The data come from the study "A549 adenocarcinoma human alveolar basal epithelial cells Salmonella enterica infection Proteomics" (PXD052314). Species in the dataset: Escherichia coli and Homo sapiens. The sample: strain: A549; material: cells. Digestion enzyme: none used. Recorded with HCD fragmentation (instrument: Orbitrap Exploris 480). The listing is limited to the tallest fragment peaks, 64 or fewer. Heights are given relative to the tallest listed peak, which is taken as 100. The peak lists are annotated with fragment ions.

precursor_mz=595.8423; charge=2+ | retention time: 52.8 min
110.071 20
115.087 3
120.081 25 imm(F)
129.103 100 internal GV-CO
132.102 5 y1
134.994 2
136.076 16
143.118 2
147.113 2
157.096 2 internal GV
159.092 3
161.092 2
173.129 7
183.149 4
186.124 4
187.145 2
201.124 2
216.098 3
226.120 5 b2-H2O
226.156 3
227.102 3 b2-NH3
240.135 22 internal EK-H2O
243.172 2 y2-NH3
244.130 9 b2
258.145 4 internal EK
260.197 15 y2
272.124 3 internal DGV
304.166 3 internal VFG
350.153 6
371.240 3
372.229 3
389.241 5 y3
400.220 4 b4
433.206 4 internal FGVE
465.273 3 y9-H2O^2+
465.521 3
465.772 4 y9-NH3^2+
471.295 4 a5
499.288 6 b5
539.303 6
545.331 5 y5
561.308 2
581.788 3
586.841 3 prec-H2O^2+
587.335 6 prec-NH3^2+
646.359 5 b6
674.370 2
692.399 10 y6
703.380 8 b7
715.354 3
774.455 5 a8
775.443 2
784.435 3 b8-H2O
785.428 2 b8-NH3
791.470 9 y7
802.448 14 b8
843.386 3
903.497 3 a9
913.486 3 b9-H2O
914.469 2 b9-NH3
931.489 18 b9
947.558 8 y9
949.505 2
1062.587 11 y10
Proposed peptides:
#1 KDGVVFGVEKL	confident
PTMs: none
Formula: C55H91N13O16
Calculated monoisotopic mass: 1189.6707 Da
Mass error: -0.5 ppm
Intensity explained: 75%
Bond coverage: 9 of 10
From protein: Proteasome subunit alpha type-3 (PSMA3, P25788)
Position in protein: 43-53
Organism: Homo sapiens
Observed mass: 1189.670 Da